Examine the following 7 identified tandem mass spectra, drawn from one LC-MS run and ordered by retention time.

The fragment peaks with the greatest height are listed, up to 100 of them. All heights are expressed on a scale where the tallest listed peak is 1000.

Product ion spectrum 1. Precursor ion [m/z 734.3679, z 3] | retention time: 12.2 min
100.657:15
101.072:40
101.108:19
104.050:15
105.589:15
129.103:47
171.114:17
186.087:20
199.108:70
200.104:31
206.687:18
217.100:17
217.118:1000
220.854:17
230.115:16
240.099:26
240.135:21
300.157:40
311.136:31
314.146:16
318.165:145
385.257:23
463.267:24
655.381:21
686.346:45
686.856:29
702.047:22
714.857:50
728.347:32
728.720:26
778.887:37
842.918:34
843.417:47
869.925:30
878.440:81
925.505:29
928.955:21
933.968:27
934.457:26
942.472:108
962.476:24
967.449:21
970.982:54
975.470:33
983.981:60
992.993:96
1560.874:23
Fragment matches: 101.072: imm Q; 101.108: a1; 186.087: internal GQ; 199.108: y2-H2O; 200.104: internal AQ; 217.118: y2; 230.115: internal QT; 240.135: b2-NH3; 300.157: y3-H2O; 314.146: internal QGQ; 318.165: y3; 385.257: b3; 463.267: b9++; 655.381: b6; 686.346: b14++; 714.857: b15++; 778.887: b16++; 842.918: b17++; 843.417: b17++ isotope; 869.925: b18-NH3++; 878.440: b18++; 925.505: b9; 933.968: b19-NH3++; 942.472: b19++; 983.981: b20-H2O++; 992.993: b20++
Best hit: KQKAAQQAASSSGQGQQAQTPT, probability 0.90
Matched intensity: 80%
Protein: Casein kinase I isoform alpha (CSNK1A1, P48729)
Taxon: Homo sapiens
Termini: one end was not made by the enzyme

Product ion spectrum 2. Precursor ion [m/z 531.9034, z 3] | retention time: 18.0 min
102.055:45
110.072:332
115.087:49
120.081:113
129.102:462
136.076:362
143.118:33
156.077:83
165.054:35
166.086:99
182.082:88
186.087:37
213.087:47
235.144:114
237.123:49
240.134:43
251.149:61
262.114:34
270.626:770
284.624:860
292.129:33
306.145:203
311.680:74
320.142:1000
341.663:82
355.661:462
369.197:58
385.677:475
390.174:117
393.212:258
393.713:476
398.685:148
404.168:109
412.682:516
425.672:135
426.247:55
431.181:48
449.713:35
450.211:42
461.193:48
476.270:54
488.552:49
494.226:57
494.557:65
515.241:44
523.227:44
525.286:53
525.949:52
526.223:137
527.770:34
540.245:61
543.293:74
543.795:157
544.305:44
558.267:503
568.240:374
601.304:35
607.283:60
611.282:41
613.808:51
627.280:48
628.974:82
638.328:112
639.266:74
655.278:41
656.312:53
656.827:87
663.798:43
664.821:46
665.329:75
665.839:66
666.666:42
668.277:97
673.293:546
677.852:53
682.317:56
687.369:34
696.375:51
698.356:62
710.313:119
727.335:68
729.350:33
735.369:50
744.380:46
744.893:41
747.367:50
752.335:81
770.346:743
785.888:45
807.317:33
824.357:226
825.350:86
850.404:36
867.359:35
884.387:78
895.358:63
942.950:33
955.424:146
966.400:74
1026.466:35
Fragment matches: 110.072: imm H; 136.076: imm Y; 182.082: y1; 186.087: internal AN; 213.087: internal PN[Deamidated]; 284.624: b4++; 320.142: b5++; 355.661: b6++; 385.677: y6++; 404.168: b7-NH3++; 412.682: b7++; 431.181: b3; 526.223: precursor-NH3+++; 540.245: a4; 558.267: y4; 568.240: b4; 673.293: y5; 682.317: a6; 710.313: b6; 770.346: y6; 824.357: b7; 867.359: y7-NH3; 884.387: y7; 955.424: y8; 1026.466: y9
Best hit: NRC[Carbamidomethyl]HAANPN[Deamidated]GRYY, probability 0.99
Matched intensity: 53%
Protein: Fibrinogen beta chain (FGB, P02675)
Taxon: Homo sapiens

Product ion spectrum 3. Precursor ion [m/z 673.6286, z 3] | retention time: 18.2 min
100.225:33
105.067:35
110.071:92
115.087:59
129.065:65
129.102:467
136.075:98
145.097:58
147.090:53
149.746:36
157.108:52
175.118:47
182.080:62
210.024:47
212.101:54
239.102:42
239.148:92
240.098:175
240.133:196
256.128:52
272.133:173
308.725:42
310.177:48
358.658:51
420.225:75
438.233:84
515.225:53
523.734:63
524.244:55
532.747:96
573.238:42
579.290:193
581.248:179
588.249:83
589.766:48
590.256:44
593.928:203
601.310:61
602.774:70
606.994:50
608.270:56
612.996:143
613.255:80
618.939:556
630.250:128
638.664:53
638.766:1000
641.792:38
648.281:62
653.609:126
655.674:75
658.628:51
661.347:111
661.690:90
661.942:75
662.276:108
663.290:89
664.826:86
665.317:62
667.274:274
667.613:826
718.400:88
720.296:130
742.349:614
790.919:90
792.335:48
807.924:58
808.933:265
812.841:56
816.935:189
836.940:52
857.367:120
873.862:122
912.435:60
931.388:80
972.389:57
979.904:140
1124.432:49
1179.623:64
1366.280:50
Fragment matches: 110.071: imm H; 136.075: imm Y; 182.080: y1; 239.102: y2; 272.133: b2; 358.658: b6++; 515.225: b9-NH3++; 523.734: b9++; 579.290: y5; 581.248: b10++; 608.270: y10++; 630.250: b11-NH3++; 638.766: b11++; 667.613: precursor-NH3+++; 720.296: b12++; 742.349: y6; 792.335: y14++; 857.367: y7; 873.862: y15++; 931.388: y16++; 972.389: y8
Best hit: RDYGHSSSRDDYPSRGY as its M+1 isotope, probability 0.99
Matched intensity: 42%

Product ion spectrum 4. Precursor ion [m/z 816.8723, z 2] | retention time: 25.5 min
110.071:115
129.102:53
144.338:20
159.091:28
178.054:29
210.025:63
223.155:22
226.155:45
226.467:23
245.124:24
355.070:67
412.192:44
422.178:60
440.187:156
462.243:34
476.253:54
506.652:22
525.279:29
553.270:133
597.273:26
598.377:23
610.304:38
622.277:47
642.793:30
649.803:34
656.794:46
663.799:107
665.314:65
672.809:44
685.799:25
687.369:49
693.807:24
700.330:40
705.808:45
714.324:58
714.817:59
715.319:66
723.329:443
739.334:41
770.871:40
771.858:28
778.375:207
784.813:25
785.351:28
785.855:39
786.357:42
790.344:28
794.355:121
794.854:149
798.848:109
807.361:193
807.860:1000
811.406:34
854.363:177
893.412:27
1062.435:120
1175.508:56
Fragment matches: 110.071: imm H; 159.091: imm W; 412.192: a4; 422.178: b4-H2O; 440.187: b4; 462.243: y3; 525.279: a5; 553.270: b5; 622.277: y4; 656.794: y10-NH3++; 663.799: b11++; 665.314: y10++; 705.808: b12-NH3++; 714.324: b12++; 739.334: b7; 778.375: y5; 807.361: precursor-H2O++; 807.860: precursor-NH3++; 854.363: b8; 893.412: y6; 1062.435: y8-NH3; 1175.508: y9-NH3
Best hit: NSTHIGEDRC[Carbamidomethyl]RTW as its M+1 isotope, probability 0.99
Matched intensity: 59%
Protein: LETM1 domain-containing protein 1 (LETMD1, Q6P1Q0)
Taxon: Homo sapiens

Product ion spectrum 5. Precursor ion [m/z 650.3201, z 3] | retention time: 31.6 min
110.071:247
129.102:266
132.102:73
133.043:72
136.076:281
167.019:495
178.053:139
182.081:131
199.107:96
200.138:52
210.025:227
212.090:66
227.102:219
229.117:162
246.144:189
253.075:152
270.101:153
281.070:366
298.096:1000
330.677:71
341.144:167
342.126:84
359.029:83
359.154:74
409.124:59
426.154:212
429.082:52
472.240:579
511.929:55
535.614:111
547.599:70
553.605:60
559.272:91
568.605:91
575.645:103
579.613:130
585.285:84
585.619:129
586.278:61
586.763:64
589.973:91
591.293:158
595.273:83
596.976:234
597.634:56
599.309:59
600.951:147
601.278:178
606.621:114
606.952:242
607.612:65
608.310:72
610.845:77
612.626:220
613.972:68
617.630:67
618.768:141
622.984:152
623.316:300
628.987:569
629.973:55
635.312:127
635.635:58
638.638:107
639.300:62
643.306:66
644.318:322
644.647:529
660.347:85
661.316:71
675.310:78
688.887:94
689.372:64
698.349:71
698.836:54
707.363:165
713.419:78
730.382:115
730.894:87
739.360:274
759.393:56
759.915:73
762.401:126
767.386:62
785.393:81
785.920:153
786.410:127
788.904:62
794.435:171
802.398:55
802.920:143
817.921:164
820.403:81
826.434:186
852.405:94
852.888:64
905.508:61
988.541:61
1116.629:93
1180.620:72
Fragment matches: 110.071: imm H; 132.102: y1; 133.043: a1; 229.117: y2-NH3; 246.144: y2; 270.101: a2; 298.096: b2; 341.144: internal PEN; 409.124: b3-NH3; 426.154: b3; 472.240: y4; 596.976: y15+++; 610.845: y10++; 618.768: b10++; 628.987: precursor-CH4SO+++; 644.318: precursor-H2O+++; 644.647: precursor-NH3+++; 675.310: b11++; 688.887: y12++; 713.419: y6; 739.360: b12++; 762.401: y13++; 794.435: y14-CH4SO++; 817.921: y14-NH3++; 826.434: y14++; 852.405: b14++
Best hit: C[Carbamidomethyl]HQM[Oxidation]GVVHRDLKPENL, probability 0.98
Matched intensity: 42%
Termini: one end was not made by the enzyme

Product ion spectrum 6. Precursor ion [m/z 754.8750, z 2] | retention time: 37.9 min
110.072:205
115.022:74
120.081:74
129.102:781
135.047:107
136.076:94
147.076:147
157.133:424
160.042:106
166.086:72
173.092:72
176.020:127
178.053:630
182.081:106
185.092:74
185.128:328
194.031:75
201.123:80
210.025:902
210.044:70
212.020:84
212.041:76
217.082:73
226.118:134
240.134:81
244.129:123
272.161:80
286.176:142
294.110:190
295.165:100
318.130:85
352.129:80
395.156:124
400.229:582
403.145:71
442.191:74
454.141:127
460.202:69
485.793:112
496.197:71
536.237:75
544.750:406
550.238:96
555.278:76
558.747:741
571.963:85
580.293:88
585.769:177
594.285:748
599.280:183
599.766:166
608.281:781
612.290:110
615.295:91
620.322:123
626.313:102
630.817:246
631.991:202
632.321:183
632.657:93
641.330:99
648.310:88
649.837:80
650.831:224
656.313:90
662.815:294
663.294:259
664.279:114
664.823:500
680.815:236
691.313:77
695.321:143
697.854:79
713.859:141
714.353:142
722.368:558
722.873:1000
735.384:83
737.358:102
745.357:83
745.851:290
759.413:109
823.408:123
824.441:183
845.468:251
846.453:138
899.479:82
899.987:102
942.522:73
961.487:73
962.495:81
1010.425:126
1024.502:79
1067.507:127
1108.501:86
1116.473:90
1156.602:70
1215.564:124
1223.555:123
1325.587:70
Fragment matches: 147.076: y1; 157.133: a2; 185.128: b2; 286.176: b3; 294.110: y2; 454.141: y3; 580.293: y10-CH4SO++; 612.290: y10++; 630.817: y11-CH4SO++; 662.815: y11++; 695.321: y5; 722.873: precursor-CH4SO++; 759.413: y6-CH4SO; 823.408: y6; 942.522: b9
Best hit: ALTGDEVKKIC[Carbamidomethyl]M[Oxidation]Q, probability 0.90
Matched intensity: 19%
Termini: one end was not made by the enzyme

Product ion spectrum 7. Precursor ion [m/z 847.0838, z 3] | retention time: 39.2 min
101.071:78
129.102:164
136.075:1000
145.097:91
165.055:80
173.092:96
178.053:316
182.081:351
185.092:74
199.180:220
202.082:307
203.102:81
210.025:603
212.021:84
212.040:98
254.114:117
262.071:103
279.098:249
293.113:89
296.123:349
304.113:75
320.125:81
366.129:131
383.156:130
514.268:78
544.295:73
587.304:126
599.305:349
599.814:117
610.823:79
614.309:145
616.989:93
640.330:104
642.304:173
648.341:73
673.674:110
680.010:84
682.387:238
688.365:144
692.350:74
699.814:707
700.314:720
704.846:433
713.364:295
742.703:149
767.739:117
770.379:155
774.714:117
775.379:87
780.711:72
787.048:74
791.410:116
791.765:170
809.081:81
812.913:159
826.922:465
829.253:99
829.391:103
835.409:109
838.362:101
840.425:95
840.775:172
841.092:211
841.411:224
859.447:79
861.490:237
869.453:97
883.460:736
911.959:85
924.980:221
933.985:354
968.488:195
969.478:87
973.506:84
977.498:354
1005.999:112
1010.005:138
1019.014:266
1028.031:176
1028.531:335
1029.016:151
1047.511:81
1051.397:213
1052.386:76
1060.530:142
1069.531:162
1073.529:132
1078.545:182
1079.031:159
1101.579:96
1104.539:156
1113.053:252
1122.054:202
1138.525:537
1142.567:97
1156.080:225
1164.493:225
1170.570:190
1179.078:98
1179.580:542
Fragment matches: 101.071: imm Q; 136.075: imm Y; 145.097: a2; 173.092: b2; 182.081: y1; 279.098: y2-NH3; 296.123: y2; 366.129: y3-NH3; 383.156: y3; 610.823: b11-H2O++; 648.341: b12++; 770.379: b14++; 826.922: b15++; 883.460: b16++; 924.980: b17-H2O++; 933.985: b17++; 968.488: b18-H2O++; 973.506: b9; 977.498: b18++; 1019.014: b19-H2O++; 1028.031: b19++; 1028.531: b19++ isotope; 1069.531: b20-H2O++; 1078.545: b20++; 1113.053: b21-H2O++; 1122.054: b21++; 1170.570: b22-NH3++; 1179.078: b22++; 1179.580: b22++ isotope
Best hit: TATQTRTVNKHGDEIITSTTSNY as its M+1 isotope, probability 0.95
Matched intensity: 39%
Protein: Pre-mRNA-processing-splicing factor 8 (PRPF8, Q6P2Q9)
Taxon: Homo sapiens

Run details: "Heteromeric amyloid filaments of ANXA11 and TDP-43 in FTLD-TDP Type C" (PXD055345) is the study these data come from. In terms of species, the sample is from Homo sapiens. Sample conditions: material: prefrontal cortex, sarkosyl-insoluble filament extract; clinical group: FTLD-TDP type C; extract: sarkosyl-insoluble, chymotrypsin digest; fraction: 2. Digestion of the proteins employed chymotrypsin. The fragmentation method was HCD, and the measurements were made on Q Exactive Plus.